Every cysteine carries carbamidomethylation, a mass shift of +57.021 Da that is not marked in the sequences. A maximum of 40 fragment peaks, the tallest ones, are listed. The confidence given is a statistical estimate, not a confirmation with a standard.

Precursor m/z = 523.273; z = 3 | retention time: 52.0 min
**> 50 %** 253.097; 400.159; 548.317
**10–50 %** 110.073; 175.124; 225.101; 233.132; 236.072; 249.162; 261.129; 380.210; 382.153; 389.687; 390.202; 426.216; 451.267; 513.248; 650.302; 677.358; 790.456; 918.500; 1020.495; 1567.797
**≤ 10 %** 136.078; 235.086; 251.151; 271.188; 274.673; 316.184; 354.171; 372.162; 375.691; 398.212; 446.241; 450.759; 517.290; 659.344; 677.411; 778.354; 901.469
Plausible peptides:
* DHFLHQLEPYLR (99%)
Molecular formula: C73H106N20O19; Backbone bonds with an ion: 8 of 11; Observed mass: 1566.797 Da
What each peak is: 548.317 y4, 253.097 b2, 400.159 b3, 677.358 y5, 110.073 imm H, 790.456 y6, 1567.797 parent, 650.302 b5, 513.248 b4, 225.101 a2, 918.500 y7, 389.687 b6^2, 382.153 b3-18, 1020.495 b8, 451.267 y3, 235.086 b2-18, 450.759 y7-18^2, 136.078 imm Y, 251.151 internal-LH, 778.354 b6, 659.344 y5-18, 372.162 a3, 901.469 y7-17

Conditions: Sample conditions: organism: Hordeum vulgare; material: seed embryo; extract: phosphopeptide enrichment (HAMMOC). The sample was digested using trypsin. Acquisition was done on TripleTOF 5600.